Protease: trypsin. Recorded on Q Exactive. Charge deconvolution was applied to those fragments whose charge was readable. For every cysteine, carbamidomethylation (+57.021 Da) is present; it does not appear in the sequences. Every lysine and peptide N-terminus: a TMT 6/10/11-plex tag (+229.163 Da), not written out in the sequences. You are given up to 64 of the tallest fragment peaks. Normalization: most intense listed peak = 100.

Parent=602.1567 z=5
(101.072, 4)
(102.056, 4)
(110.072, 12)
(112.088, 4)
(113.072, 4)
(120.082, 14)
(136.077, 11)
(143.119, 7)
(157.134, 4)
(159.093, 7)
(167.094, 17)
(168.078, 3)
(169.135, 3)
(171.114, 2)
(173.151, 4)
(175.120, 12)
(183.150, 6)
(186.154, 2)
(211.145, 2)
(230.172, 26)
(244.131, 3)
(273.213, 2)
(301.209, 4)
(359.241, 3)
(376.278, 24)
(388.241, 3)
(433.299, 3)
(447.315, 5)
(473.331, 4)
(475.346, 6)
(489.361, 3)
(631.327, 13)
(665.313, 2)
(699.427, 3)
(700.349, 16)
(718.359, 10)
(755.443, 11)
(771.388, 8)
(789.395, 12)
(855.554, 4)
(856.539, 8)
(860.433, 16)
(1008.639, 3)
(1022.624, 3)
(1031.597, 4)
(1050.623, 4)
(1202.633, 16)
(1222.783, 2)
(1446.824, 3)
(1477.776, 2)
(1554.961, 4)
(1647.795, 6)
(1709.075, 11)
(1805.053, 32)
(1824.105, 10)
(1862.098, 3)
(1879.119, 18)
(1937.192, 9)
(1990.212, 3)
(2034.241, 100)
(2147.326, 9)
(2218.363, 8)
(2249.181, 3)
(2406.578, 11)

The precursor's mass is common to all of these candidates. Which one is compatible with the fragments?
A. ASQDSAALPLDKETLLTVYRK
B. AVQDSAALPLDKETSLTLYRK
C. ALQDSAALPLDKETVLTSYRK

Best fit: A

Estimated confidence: confident
Matched peaks: y13 = 2034.241, tag ion = 230.172, y1 = 376.278, b5-H2O = 700.349, b7 = 860.433, b4 = 631.327, b6 = 789.395, y10 = 1709.075, Y immonium = 136.077, y11 = 1824.105, b5 = 718.359, y14 = 2147.326, y12 = 1937.192, b6-H2O = 771.388, y15 = 2218.363, internal-LP-CO = 183.150, b1 = 301.209, E immonium = 102.056, Q immonium = 101.072, R-NH3 immonium = 112.088, b2 = 388.241, y6 = 1008.639, internal-LP = 211.145, y8 = 1222.783, a1 = 273.213